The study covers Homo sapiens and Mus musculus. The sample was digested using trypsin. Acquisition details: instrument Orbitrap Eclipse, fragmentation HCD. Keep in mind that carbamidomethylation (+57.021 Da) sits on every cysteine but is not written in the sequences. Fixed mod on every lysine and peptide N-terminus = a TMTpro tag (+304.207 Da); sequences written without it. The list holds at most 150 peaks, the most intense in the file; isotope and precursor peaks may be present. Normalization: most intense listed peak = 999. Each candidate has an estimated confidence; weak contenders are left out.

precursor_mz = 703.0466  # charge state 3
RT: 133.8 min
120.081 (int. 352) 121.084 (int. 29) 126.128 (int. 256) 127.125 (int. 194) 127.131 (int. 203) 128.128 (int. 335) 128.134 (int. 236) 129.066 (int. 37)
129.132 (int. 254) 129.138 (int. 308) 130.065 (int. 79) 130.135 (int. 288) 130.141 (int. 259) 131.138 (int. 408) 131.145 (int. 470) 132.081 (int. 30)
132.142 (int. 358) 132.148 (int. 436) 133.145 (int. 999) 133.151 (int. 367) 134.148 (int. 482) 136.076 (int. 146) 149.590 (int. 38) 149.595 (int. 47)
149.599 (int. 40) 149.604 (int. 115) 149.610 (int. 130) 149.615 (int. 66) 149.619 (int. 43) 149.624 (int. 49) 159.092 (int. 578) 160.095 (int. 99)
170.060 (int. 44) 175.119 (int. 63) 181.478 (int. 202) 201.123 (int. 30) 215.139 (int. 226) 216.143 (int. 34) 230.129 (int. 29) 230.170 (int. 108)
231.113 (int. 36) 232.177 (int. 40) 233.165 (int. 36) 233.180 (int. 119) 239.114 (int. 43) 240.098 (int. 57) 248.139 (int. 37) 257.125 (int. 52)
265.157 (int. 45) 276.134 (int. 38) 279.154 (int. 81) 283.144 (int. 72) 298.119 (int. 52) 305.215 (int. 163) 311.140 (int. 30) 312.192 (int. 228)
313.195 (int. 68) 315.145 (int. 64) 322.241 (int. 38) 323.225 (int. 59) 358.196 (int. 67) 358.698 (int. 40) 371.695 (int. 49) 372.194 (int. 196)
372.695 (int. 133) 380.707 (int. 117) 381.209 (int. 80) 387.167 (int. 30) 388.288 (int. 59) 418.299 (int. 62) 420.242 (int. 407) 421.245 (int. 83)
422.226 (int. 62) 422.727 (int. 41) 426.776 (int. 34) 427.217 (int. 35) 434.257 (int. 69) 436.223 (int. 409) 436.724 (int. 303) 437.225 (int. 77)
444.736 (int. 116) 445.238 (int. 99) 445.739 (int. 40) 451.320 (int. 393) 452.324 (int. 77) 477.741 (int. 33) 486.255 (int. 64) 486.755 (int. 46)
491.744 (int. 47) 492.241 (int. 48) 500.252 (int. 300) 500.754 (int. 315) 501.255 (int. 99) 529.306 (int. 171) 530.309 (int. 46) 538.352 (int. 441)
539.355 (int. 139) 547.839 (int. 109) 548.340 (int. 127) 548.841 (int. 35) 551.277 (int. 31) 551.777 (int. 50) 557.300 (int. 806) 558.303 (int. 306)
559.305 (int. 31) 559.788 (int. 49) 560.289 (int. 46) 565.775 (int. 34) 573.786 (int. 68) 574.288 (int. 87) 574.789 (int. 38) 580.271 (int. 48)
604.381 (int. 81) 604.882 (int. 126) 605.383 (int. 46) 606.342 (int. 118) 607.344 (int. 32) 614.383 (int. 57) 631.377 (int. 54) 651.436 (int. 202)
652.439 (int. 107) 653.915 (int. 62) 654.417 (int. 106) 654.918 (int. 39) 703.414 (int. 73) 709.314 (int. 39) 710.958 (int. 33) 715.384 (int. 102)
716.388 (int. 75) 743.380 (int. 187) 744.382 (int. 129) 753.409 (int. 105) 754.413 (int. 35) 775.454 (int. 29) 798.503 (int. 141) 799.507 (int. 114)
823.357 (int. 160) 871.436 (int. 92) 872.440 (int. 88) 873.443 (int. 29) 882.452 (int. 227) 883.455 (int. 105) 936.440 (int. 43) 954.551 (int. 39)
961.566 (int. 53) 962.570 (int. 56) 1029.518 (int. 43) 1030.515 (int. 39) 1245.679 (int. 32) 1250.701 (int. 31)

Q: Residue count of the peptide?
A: 11 residues in total.

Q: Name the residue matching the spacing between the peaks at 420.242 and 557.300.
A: A residue mass of 137.059, that of histidine (H), matches the observed gap of 137.058.

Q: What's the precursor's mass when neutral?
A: 2106.118 Da [(m/z − 1.00728) × 3].

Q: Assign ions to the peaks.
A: 451.320 -> y1 +K, 538.352 -> y2 +S, 651.436 -> y3 +L, 798.503 -> y4 +F, 961.566 -> y5 +Y, 420.242 -> b1 +D, 557.300 -> b2 +H, 279.154 -> b2++, 743.380 -> b3 +W, 372.194 -> b3++, 871.436 -> b4 +Q, 436.223 -> b4++, 500.252 -> b5++ +Q, 573.786 -> b6++ +F, 427.217 -> b4-H2O++, 491.744 -> b5-NH3++, 529.306 -> a2, 715.384 -> a3, 201.123 -> LS internal, 248.139 -> QF-CO internal, 257.125 -> QQ internal, 276.134 -> QF internal, 283.144 -> FY-CO internal, 311.140 -> FY internal, 315.145 -> WQ internal, 120.081 -> F immonium, 136.076 -> Y immonium, 159.092 -> W immonium, 305.215 -> cleaved tag, 126.128 -> reporter, 127.125 -> reporter, 127.131 -> reporter, 128.128 -> reporter, 128.134 -> reporter, 129.132 -> reporter, 129.138 -> reporter, 130.135 -> reporter, 130.141 -> reporter, 131.138 -> reporter, 131.145 -> reporter, 132.142 -> reporter, 132.148 -> reporter, 133.145 -> reporter, 133.151 -> reporter, 134.148 -> reporter, 121.084 -> F immonium M+1, 160.095 -> W immonium M+1, 372.695 -> b3++ M+1, 421.245 -> b1 M+1, 436.724 -> b4++ M+1, 437.225 -> b4++ M+2, 452.324 -> y1 M+1, 492.241 -> b5-NH3++ M+1, 500.754 -> b5++ M+1, 501.255 -> b5++ M+2, 530.309 -> a2 M+1, 539.355 -> y2 M+1, 558.303 -> b2 M+1, 559.305 -> b2 M+2, 574.288 -> b6++ M+1, 574.789 -> b6++ M+2, 652.439 -> y3 M+1, 716.388 -> a3 M+1, 744.382 -> b3 M+1, 799.507 -> y4 M+1, 872.440 -> b4 M+1, 873.443 -> b4 M+2, 962.570 -> y5 M+1

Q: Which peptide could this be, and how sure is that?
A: DHWQQFYFLSK (high, 99%)

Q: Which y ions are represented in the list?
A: y1, y2, y3, y4 and y5.

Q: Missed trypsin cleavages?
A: Missed cleavages: none.

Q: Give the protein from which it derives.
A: F-box only protein 2 (FBXO2, Q9UK22, Homo sapiens), residues 108 to 118; the same sequence is also encoded elsewhere (other genes: 1).